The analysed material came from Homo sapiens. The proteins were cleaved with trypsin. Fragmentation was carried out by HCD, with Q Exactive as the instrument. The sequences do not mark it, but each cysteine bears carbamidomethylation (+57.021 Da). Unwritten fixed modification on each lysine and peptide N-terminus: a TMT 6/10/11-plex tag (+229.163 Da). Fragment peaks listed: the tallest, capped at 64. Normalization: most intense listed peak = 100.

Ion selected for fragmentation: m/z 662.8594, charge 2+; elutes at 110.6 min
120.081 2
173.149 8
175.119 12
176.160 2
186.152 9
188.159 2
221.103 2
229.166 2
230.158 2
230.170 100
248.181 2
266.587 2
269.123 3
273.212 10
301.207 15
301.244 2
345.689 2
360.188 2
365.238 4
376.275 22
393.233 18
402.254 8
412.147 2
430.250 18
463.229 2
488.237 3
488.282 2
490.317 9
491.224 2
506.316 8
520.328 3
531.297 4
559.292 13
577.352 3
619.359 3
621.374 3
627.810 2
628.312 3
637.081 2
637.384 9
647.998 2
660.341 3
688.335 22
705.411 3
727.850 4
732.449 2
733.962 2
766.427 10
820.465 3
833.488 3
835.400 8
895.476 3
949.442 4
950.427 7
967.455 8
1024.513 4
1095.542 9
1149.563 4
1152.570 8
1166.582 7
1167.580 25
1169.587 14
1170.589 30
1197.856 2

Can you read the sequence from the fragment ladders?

The precursor m/z of 662.8594 at charge 2+ translates to a neutral mass of 1323.704 Da.

y series read C-terminus first; origin at water plus a proton (19.018):
y1 376.275: +357.257 = K(+229.16)
y2 490.317: +114.042 = N
y3 637.384: +147.067 = F
y4 766.427: +129.043 = E
y5 895.476: +129.049 = E
y6 1024.513: +129.037 = E
Last y ion to MH+: 300.20 = A with the terminal +229.16

b fragments, read from the N-terminus, starting with one proton (1.007):
b1 301.207: +300.200 = A with the terminal +229.16
b2 430.250: +129.043 = E
b3 559.292: +129.042 = E
b4 688.335: +129.043 = E
b5 835.400: +147.065 = F
b6 949.442: +114.042 = N
From the end of the b ladder to the whole peptide (MH+, less water): 357.26 = K(+229.16)

The peptide that matches is AEEEFNK, with a calculated mass of 1323.708 Da.

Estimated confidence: 99%
Annotation: 230.170 (intact tag); 376.275 (y1); 688.335 (b4); 430.250 (b2); 301.207 (b1); 559.292 (b3); 766.427 (y4); 273.212 (a1); 490.317 (y2); 637.384 (y3); 402.254 (a2); 835.400 (b5); 1024.513 (y6); 949.442 (b6); 531.297 (a3); 660.341 (a4); 895.476 (y5); 120.081 (imm(F))
Likely co-fragmented peptide: YLAQTSGK, charge 2, m/z 663.39; its peaks: 506.316 (b2); 520.328 (y3); 577.352 (b3); 621.374 (y4); 705.411 (b4)